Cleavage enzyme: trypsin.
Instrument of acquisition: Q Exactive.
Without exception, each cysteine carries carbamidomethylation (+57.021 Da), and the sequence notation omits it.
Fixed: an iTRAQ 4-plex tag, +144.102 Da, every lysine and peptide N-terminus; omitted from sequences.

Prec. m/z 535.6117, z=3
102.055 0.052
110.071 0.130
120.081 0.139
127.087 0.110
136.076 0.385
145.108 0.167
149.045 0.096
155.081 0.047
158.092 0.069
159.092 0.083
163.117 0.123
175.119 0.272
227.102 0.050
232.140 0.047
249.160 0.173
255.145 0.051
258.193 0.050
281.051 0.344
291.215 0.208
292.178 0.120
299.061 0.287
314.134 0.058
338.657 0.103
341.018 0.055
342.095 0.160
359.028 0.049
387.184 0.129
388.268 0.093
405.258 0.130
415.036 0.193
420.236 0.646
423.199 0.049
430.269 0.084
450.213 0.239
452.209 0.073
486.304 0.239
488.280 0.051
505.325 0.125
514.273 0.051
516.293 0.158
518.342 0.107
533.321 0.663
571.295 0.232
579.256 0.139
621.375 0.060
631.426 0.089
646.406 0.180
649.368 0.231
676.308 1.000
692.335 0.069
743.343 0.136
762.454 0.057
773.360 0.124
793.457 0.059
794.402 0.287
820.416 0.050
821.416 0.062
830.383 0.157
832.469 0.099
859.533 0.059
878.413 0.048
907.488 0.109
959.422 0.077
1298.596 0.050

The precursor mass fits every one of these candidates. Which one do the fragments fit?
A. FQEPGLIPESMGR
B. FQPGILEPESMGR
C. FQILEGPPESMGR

FQILEGPPESMGR, option C.

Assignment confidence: 0.99
Explained peaks: y1 +R 175.119, y2 +G 232.140, y4 +SM 450.213, y5 +E 579.256, y6 +P 676.308, y6²⁺ 338.657, y7 +P 773.360, y7²⁺ 387.184, y8 +G 830.383, y9 +E 959.422, b1 +F 292.178, b2 +Q 420.236, b3 +I 533.321, b4 +L 646.406, b6 +EG 832.469, y1-NH3 158.092, b3-NH3 516.293, a3 505.325, int GP-CO 127.087, int GP 155.081, int PE 227.102, int PES 314.134, immonium E 102.055, immonium F 120.081, intact tag 145.108